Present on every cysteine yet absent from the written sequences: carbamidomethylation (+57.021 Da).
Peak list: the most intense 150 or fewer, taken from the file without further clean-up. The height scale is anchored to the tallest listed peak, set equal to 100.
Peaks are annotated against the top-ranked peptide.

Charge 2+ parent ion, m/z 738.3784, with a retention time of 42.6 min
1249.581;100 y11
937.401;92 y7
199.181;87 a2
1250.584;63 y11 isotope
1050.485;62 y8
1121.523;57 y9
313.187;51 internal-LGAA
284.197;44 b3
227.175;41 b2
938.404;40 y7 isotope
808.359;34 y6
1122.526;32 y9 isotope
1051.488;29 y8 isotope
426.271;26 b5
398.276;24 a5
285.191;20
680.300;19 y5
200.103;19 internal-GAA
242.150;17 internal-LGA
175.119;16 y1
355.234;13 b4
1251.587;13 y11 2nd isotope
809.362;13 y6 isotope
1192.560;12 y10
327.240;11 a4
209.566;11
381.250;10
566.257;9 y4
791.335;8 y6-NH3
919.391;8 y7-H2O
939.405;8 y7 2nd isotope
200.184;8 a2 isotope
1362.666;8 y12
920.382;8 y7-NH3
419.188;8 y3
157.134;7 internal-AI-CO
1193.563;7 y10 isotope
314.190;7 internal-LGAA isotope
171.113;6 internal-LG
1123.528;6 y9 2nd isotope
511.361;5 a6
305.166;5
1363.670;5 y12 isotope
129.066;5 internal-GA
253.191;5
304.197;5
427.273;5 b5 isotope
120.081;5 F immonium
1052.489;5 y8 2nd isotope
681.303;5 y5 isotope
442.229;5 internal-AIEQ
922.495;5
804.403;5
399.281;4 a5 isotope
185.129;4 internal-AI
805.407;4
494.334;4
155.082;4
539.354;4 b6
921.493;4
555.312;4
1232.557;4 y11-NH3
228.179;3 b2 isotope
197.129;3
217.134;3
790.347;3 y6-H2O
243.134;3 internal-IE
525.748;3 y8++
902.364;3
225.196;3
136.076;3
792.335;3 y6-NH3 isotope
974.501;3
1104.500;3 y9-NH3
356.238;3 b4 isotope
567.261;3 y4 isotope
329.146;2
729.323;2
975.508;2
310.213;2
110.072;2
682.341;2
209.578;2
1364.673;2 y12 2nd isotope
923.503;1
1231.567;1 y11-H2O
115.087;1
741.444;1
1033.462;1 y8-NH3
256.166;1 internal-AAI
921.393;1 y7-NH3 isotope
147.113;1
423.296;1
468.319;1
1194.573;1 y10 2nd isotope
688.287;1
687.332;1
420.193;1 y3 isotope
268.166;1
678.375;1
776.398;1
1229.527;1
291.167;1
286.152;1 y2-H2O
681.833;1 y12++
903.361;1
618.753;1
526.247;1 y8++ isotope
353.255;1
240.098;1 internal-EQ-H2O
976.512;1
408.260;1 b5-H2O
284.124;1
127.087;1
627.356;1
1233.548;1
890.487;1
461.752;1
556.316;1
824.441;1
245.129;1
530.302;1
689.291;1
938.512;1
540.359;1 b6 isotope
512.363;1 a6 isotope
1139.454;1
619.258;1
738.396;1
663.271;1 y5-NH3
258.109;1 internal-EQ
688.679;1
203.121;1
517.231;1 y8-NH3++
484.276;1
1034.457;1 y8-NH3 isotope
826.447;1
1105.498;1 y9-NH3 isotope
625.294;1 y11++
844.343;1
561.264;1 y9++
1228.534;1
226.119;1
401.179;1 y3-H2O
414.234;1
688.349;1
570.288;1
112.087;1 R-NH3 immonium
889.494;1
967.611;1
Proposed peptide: ILGAAIEQNFDER
Confidence: very strong
Close rivals: none
Modifications: none | Theoretical neutral mass: 1474.7416 Da | Mass error: +0.4 ppm | Explained intensity: 87% | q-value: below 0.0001 | From protein: Proline--tRNA ligase (proS, Q0K6Q0) | Stretches of unproven order: D11-E12

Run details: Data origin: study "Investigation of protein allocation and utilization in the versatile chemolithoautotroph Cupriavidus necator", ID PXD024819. Sample: Cupriavidus necator H16. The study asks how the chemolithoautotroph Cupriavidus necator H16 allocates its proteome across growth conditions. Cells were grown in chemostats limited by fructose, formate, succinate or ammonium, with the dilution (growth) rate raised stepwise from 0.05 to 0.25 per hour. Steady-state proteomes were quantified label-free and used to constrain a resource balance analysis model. Conditions of this sample: strain: H16 (DSM 428); genome: GCA_000009285.2; material: whole cells; setting: chemostat steady state; medium: minimal medium, ammonium limitation (fructose carbon source); dilution rate: 0.25 per hour. The sample was digested using trypsin. Which instrument and fragmentation? Q Exactive HF and HCD.